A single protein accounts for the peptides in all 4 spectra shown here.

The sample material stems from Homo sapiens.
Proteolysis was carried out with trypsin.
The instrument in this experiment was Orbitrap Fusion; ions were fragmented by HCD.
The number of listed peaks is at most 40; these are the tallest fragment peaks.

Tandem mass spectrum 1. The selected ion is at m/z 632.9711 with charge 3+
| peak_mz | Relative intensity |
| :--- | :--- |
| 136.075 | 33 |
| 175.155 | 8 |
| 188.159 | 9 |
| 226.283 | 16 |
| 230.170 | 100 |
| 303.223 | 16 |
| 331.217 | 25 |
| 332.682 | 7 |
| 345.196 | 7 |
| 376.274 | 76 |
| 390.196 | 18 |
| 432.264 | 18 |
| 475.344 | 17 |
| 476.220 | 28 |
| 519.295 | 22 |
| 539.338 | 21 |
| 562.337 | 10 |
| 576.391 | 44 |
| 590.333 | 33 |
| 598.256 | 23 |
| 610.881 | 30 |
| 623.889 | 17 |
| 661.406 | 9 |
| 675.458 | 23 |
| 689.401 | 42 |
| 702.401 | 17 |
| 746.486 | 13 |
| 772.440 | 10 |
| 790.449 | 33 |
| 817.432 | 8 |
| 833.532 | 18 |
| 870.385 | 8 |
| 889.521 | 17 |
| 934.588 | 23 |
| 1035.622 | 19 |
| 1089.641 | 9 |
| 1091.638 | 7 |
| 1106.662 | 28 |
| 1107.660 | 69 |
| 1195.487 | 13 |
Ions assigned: 376.274 y1 +K(+229.16), 539.338 y2 +Y, 702.401 y3 +Y, 817.432 y4 +D, 332.682 b3 2+ +(+229.16)-YRD, 390.196 b4 2+ +D, 476.220 b6 2+ +GD, 1195.487 b8 +ED, 598.256 b8 2+, 136.075 imm(Y), 230.170 cleaved tag
Best hit: (+229.16)-YRDDGDEDYYK(+229.16)
Reliability: 99%

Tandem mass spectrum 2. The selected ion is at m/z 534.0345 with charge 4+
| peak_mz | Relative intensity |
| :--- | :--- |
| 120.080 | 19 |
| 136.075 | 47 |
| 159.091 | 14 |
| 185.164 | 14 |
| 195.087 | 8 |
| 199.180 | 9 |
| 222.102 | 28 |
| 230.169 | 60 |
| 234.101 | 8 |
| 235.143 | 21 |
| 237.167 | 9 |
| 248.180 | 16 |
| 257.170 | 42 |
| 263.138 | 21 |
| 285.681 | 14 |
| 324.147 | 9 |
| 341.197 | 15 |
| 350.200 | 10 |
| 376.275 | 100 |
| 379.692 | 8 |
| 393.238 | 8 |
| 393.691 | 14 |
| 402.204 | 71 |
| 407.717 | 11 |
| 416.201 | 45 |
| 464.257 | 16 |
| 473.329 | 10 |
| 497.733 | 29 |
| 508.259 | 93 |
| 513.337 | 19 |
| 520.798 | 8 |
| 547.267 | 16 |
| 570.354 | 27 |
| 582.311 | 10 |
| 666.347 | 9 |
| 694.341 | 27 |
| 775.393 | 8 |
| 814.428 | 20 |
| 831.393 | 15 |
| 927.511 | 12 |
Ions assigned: 376.275 y1 +K(+229.16), 513.337 y2 +H, 257.170 y2 2+, 570.354 y3 +G, 285.681 y3 2+, 350.200 y4 2+ +E, 814.428 y5 +D, 407.717 y5 2+, 927.511 y6 +L, 464.257 y6 2+, 520.798 y7 2+ +I, 393.238 b1 +(+229.16)-Y, 508.259 b2 +D, 694.341 b3 +W, 831.393 b4 +H, 416.201 b4 2+, 497.733 b5 2+ +Y, 547.267 b6 2+ +V, 341.197 y4-H2O 2+, 666.347 a3, 195.087 int. GH, 235.143 int. YV-CO, 263.138 int. YV, 324.147 int. WH, 136.075 imm(Y), 159.091 imm(W), 230.169 cleaved tag
Best hit: (+229.16)-YDWHYVILDEGHK(+229.16)
Reliability: 99%

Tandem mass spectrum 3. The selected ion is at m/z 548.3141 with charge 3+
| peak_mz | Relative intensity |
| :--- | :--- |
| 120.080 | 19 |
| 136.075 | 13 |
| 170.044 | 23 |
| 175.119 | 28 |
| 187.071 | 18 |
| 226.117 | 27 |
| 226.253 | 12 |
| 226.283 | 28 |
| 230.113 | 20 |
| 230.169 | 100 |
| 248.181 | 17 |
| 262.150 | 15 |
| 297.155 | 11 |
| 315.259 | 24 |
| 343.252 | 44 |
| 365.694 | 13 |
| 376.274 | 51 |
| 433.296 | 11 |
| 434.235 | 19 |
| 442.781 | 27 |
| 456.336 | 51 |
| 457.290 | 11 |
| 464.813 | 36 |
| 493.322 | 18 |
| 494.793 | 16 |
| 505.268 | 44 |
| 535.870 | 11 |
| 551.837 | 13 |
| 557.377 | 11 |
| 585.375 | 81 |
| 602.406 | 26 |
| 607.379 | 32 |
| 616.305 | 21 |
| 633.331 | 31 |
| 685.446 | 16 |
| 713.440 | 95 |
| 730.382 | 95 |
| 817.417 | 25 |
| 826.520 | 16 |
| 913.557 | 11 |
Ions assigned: 175.119 y1 +R, 262.150 y2 +S, 434.235 y4 +AT, 505.268 y5 +A, 633.331 y6 +Q, 730.382 y7 +P, 365.694 y7 2+, 817.417 y8 +S, 343.252 b1 +(+229.16)-I, 456.336 b2 +I, 585.375 b3 +E, 713.440 b4 +Q, 826.520 b5 +L, 913.557 b6 +S, 616.305 y6-NH3, 315.259 a1, 557.377 a3, 685.446 a4, 226.117 int. PQ, 297.155 int. PQA, 230.169 cleaved tag
Best hit: (+229.16)-IIEQLSPQAATSR
Reliability: 99%

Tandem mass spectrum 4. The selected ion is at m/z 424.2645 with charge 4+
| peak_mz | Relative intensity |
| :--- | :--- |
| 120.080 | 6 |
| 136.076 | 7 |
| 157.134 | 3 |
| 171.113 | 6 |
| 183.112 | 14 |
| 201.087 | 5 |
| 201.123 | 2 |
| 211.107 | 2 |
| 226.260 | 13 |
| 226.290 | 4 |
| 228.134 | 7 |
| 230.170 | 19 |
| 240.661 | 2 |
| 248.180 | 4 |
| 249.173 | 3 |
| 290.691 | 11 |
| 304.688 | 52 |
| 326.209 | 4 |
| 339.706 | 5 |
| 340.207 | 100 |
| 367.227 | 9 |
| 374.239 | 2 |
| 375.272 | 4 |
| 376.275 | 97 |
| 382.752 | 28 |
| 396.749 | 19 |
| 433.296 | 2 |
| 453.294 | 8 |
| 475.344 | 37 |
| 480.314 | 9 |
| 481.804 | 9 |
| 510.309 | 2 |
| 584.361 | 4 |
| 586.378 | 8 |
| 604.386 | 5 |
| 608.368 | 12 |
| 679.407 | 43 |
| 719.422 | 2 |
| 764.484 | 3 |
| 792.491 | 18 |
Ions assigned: 376.275 y1 +K(+229.16), 475.344 y2 +V, 604.386 y3 +E, 367.227 b1 +(+229.16)-H, 480.314 b2 +L, 240.661 b2 2+, 608.368 b3 +Q, 304.688 b3 2+, 679.407 b4 +A, 340.207 b4 2+, 792.491 b5 +I, 396.749 b5 2+, 453.294 b6 2+ +L, 481.804 b7 2+ +G, 510.309 b8 2+ +G, 586.378 y3-H2O, 171.113 int. LG, 201.087 int. AE, 228.134 int. LGG, 230.170 cleaved tag
Best hit: (+229.16)-HLQAILGGAEVK(+229.16)
Reliability: 99%

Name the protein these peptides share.
DNA excision repair protein ERCC-6 (ERCC6, Q03468).

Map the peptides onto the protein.
IIEQLSPQAATSR (153-165), HLQAILGGAEVK (194-205), YRDDGDEDYYK (452-462), YDWHYVILDEGHK (638-650).

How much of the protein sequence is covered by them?
49 out of 1493 residues (3%).